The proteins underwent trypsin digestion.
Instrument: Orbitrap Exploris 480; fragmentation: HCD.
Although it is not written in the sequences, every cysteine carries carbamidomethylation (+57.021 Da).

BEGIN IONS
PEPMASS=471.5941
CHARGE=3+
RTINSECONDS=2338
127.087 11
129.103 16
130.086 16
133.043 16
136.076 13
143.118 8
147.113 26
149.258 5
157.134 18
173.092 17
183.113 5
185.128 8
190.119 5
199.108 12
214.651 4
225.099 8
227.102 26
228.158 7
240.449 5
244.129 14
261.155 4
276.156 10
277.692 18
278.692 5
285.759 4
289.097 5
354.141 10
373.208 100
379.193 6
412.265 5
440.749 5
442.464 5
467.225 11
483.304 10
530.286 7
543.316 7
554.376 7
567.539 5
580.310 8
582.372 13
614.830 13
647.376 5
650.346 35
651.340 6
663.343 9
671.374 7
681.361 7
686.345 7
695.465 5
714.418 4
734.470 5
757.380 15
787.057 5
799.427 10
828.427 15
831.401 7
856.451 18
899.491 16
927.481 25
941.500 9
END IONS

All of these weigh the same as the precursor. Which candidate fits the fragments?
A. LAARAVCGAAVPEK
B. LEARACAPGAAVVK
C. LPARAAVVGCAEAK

(A)
Count of matched b and y ions: 14 for A, 2 for B and 2 for C.

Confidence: 99%
Ion assignments:
  373.208 y3
  650.346 y13²⁺
  227.102 int PE
  147.113 y1
  157.134 a2
  133.043 immonium C(cam)
  130.086 y1-NH3
  129.103 y1-H2O
  614.830 y12²⁺
  582.372 b6
  199.108 int PE-CO
  276.156 y2
  799.427 b8
  483.304 b5
  941.500 b10
  185.128 b2
  831.401 y8
  543.316 y5
  671.374 y7
  554.376 a6
  412.265 b4
  289.097 int CGA